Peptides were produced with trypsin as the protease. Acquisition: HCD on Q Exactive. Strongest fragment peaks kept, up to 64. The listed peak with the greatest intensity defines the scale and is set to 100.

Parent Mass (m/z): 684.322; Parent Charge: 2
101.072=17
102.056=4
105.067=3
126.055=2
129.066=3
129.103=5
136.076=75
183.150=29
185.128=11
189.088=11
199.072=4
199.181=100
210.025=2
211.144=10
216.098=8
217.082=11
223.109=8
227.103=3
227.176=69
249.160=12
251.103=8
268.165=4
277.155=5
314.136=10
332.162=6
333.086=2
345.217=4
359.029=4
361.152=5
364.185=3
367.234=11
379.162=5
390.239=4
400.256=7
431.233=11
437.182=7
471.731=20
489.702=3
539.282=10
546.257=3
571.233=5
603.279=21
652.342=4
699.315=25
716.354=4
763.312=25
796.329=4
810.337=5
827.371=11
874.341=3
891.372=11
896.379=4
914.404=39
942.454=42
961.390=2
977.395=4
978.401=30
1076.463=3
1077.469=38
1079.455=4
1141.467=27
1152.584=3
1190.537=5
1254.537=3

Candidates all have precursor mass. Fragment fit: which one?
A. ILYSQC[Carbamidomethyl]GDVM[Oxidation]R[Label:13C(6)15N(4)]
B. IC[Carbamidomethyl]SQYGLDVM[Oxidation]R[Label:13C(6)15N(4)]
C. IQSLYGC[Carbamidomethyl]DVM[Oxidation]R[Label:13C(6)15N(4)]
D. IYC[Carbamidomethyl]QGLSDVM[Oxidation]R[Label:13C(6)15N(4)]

ILYSQC[Carbamidomethyl]GDVM[Oxidation]R[Label:13C(6)15N(4)], labeled A. The matched b and y ions number 14 for A, 7 for B, 6 for C and 7 for D.

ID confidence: secure, 99%
Peaks accounted for:
  199.181 a2+
  136.076 imm(Y)
  227.176 b2+
  914.404 y8-CH4SO+
  1077.469 y9-CH4SO+
  978.401 y8+
  1141.467 y9+
  763.312 y6+
  699.315 y6-CH4SO+
  603.279 y5+
  101.072 imm(Q)
  249.160 internal-LY-CO
  891.372 y7+
  185.128 y1+
  827.371 y7-CH4SO+
  431.233 y3+
  367.234 y3-CH4SO+
  539.282 y5-CH4SO+
  251.103 internal-YS
  223.109 internal-YS-CO
  216.098 internal-SQ
  437.182 y7-H2O++
  332.162 y2+
  361.152 internal-YSQ-H2O
  277.155 internal-LY
  379.162 internal-YSQ
  571.233 y9++
  390.239 b3+
  268.165 y2-CH4SO+
  874.341 y7-NH3+
  1254.537 y10+
  546.257 y4+
  489.702 y8++
  364.185 internal-LYS
  961.390 y8-NH3+
  333.086 internal-C[Carbamidomethyl]GD